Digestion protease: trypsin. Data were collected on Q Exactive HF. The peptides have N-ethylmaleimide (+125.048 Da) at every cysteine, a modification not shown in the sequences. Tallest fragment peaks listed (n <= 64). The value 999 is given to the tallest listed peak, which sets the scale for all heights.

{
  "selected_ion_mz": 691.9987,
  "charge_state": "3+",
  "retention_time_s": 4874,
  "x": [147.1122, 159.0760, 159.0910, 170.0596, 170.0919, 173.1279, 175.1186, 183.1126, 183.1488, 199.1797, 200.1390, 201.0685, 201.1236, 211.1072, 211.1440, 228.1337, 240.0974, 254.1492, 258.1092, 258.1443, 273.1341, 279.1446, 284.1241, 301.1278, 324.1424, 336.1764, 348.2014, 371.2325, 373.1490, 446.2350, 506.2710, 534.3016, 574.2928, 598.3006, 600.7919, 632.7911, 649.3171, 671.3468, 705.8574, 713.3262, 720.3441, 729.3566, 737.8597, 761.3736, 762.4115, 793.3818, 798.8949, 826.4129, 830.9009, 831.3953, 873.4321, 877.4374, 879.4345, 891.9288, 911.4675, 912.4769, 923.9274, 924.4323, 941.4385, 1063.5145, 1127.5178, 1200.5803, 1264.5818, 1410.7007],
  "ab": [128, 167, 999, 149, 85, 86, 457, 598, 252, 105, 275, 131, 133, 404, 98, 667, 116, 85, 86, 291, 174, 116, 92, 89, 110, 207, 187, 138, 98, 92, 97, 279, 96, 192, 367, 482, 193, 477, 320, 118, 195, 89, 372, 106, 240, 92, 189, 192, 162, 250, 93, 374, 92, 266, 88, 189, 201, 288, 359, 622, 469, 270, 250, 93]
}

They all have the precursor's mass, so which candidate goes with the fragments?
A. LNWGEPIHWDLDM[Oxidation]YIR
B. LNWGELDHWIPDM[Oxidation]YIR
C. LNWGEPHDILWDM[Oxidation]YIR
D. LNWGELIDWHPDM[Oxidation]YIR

A
Matched b and y ions stand at 11 for A, 7 for B, 7 for C and 7 for D.

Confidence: 99%
Labelled peaks: 159.0910 imm W, 228.1337 b2, 1063.5145 y8-CH4SO, 632.7911 y9²⁺, 1127.5178 y8, 175.1186 y1, 211.1072 b2-NH3, 877.4374 y7-CH4SO, 737.8597 y11²⁺, 600.7919 y9-CH4SO²⁺, 941.4385 y7, 705.8574 y11-CH4SO²⁺, 924.4323 y14²⁺ M+1, 534.3016 y4-CH4SO, 200.1390 a2, 1200.5803 y9-CH4SO, 891.9288 y14-CH4SO²⁺, 1264.5818 y9, 762.4115 y6-CH4SO, 923.9274 y14²⁺, 598.3006 y4, 826.4129 y6, 348.2014 internal PIH, 713.3262 y5, 373.1490 internal WGE, 793.3818 b7-NH3, 284.1241 internal GEP